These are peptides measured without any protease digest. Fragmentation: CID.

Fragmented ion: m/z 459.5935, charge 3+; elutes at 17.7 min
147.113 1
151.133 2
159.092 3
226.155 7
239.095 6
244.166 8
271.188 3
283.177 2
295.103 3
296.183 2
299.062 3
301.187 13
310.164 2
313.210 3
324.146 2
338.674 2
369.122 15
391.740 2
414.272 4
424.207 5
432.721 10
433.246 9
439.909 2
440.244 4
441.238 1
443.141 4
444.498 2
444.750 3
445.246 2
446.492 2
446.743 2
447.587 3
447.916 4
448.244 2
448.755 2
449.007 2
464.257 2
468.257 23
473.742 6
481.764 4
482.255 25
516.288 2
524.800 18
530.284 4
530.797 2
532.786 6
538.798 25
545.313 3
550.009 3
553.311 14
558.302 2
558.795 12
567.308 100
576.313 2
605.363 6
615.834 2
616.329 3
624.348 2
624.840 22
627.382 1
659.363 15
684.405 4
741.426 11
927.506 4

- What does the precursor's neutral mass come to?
  Using (m/z − 1.00728) × 3, the mass is 1375.759 Da.

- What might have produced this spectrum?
    RRHWGGNVLGPK - 0.99

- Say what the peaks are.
  147.113 (y_1) | 159.092 (imm. W) | 226.155 (y_2-H2O) | 244.166 (y_2) | 283.177 (y_3-H2O) | 296.183 (b_2-NH3) | 301.187 (y_3) | 310.164 (b_4-NH3^2) | 313.210 (b_2) | 324.146 (int(HW)) | 338.674 (b_5-NH3^2) | 414.272 (y_4) | 424.207 (b_7-NH3^2) | 432.721 (b_7^2) | 433.246 (b_3-NH3) | 464.257 (y_9^2) | 473.742 (b_8-NH3^2) | 482.255 (b_8^2) | 530.284 (b_9-NH3^2) | 532.786 (y_10^2) | 538.798 (b_9^2) | 558.302 (b_10-H2O^2) | 558.795 (b_10-NH3^2) | 567.308 (b_10^2) | 615.834 (b_11^2) | 627.382 (y_6) | 684.405 (y_7) | 741.426 (y_8) | 927.506 (y_9)

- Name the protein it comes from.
  Large ribosomal subunit protein eL8 (RPL7A, P62424), residues 234 to 245.

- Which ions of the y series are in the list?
  y1, y2, y3, y4, y6, y7, y8, y9 and y10.